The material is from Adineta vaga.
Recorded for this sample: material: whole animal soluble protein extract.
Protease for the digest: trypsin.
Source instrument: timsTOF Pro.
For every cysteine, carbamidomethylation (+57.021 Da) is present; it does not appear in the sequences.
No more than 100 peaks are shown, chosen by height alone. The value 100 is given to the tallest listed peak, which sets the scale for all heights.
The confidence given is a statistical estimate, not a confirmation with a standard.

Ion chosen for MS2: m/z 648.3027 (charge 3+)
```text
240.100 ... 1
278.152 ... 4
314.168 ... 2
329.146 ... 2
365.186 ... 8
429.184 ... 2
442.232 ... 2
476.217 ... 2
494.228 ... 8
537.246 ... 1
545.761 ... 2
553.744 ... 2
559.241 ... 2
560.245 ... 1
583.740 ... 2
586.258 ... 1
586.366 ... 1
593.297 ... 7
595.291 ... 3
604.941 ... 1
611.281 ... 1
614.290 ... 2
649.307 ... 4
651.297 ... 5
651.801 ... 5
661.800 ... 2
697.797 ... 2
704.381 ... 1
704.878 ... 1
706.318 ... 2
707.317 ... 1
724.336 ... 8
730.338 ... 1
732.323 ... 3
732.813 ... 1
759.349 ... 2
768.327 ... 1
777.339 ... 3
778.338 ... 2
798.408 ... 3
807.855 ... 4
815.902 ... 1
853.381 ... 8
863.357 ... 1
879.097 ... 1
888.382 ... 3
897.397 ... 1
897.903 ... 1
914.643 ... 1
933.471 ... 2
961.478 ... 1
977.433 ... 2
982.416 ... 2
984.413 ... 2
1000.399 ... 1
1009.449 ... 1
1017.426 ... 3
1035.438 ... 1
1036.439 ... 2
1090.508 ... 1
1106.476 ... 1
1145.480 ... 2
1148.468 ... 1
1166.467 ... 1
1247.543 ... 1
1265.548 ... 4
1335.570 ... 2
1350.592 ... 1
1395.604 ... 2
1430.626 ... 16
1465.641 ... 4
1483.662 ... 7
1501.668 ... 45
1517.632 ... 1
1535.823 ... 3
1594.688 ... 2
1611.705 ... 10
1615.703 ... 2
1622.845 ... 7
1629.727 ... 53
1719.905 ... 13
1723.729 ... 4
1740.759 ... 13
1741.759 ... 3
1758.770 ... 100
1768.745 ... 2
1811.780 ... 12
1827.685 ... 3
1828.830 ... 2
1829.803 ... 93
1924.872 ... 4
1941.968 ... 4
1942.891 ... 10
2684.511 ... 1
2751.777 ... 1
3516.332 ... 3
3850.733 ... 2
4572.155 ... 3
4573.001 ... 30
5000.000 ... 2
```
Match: LAEQAERYEEMVESMK
Assignment confidence: high
Other possibilities: -
Modified residues: none | Chemical formula: C81H131N21O30S2 | Precursor mass error: +2.6 ppm | Backbone bonds with an ion: 14 of 15 | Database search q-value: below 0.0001 | Residues whose order the peaks leave open: M15-K16
Peak identities: {"278.152": "y2", "365.186": "y3", "494.228": "y4", "593.297": "y5", "724.336": "y6", "853.381": "y7", "982.416": "y8", "1145.480": "y9", "651.297": "y10++", "1430.626": "y11", "1501.668": "y12", "1629.727": "y13", "1758.770": "y14", "1829.803": "y15", "314.168": "b3", "442.232": "b4", "798.408": "b7", "961.478": "b8", "1090.508": "b9", "545.761": "b9++", "1350.592": "b11", "476.217": "y4-H2O", "706.318": "y6-H2O", "1483.662": "y12-H2O", "1611.705": "y13-H2O", "1740.759": "y14-H2O", "1811.780": "y15-H2O", "537.246": "b9-NH3++", "1942.891": "precursor", "329.146": "int(AEQ)", "651.801": "y10++ 13C", "707.317": "y6-H2O 13C", "1741.759": "y14-H2O 13C"}